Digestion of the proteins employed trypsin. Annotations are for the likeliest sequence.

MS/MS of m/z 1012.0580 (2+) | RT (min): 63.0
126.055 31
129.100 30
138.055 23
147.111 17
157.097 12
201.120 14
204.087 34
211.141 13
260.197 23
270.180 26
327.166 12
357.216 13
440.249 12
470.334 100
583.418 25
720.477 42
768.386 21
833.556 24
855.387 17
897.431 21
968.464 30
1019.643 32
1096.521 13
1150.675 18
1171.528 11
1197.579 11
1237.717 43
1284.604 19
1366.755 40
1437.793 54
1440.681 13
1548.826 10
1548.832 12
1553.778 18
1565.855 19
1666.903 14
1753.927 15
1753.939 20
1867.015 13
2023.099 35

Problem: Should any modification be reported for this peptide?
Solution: No, nothing to report.

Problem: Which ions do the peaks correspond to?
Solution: {"a2": 129.100, "y1": 147.111, "b2": 157.097, "y2": 260.197, "b3": 270.180, "b4": 357.216, "b5-H2O": 440.249, "y4": 470.334, "y5": 583.418, "y6": 720.477, "b8-H2O": 768.386, "y7": 833.556, "y8": 1019.643, "y9": 1150.675, "y10": 1237.717, "y11": 1366.755, "y12": 1437.793, "b13": 1440.681, "y13-NH3": 1548.826, "b14": 1553.778, "y13": 1565.855, "y14": 1666.903, "y15": 1753.927, "y16": 1867.015, "parent": 2023.099}

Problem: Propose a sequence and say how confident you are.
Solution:
1. GVISTQAESMWIHLPIIK: almost certain, 99%

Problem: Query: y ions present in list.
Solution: y1, y2, y4, y5, y6, y7, y8, y9, y10, y11, y12, y13, y14, y15 and y16.

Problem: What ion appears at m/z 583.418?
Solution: The ion at m/z 583.418 is y5, corresponding to the last 5 residues (LPIIK), charge 1+.